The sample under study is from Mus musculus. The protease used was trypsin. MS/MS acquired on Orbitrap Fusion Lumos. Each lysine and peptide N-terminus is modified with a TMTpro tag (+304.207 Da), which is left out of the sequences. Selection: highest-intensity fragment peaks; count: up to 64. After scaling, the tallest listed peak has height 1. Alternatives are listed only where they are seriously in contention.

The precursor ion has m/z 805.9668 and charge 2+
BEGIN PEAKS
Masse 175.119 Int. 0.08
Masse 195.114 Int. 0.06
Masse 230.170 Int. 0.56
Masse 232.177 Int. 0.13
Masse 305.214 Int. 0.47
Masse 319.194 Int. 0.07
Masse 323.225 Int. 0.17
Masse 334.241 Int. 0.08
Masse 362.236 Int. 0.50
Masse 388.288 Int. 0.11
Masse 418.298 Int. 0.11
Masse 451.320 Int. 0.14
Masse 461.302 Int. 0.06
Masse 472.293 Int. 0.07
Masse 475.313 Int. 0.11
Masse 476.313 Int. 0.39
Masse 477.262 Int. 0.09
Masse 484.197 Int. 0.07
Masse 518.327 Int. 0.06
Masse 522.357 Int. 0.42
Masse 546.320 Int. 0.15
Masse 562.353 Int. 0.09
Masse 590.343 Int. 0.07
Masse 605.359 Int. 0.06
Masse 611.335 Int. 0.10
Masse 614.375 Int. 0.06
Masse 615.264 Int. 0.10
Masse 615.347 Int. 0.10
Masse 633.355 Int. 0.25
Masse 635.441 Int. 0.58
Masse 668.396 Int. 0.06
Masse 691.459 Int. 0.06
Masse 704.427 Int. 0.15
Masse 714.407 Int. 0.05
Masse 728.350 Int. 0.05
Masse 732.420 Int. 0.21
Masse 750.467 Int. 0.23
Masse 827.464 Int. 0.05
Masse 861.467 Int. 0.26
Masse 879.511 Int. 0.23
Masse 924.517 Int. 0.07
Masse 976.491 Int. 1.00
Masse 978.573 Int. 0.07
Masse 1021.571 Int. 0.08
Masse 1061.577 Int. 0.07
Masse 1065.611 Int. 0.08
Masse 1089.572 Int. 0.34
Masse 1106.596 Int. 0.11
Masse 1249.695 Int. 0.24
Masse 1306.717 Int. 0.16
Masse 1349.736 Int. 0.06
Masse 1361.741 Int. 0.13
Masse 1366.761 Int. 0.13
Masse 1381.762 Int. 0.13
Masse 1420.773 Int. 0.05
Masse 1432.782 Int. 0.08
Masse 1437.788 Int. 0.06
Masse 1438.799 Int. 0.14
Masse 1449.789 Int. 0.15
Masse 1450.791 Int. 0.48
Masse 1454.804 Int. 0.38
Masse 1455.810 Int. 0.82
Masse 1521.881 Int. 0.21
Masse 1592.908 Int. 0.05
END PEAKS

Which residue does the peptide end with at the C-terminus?
Residue: alanine (A).

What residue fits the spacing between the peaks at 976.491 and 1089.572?
The spacing comes out at 113.081. That corresponds to leucine or isoleucine (L/I), residue mass 113.084.

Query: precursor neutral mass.
First m/z − 1.00728, then × 2: 1609.919 Da.

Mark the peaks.
522.357 (y2 +KA) | 635.441 (y3 +I) | 750.467 (y4 +D) | 879.511 (y5 +E) | 978.573 (y6 +V) | 1065.611 (y7 +S) | 1249.695 (y9 +PS) | 362.236 (b1 +G) | 546.320 (b3 +PS) | 633.355 (b4 +S) | 732.420 (b5 +V) | 861.467 (b6 +E) | 976.491 (b7 +D) | 1089.572 (b8 +I) | 1521.881 (b9 +K) | 615.347 (b4-H2O) | 714.407 (b5-H2O) | 334.241 (a1) | 518.327 (a3) | 605.359 (a4) | 704.427 (a5) | 1061.577 (a8) | 615.264 (int. PSSVED) | 305.214 (cleaved tag)

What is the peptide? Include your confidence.
1) GPSSVEDIKA (confidence 0.99)

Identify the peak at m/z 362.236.
The ion b1 gives the peak at m/z 362.236; it corresponds to the first residue (G), charge 1+.

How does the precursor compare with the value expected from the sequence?
Using the theoretical m/z of 805.9659, one obtains an error of +1.1 ppm.

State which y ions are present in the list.
y2, y3, y4, y5, y6, y7 and y9.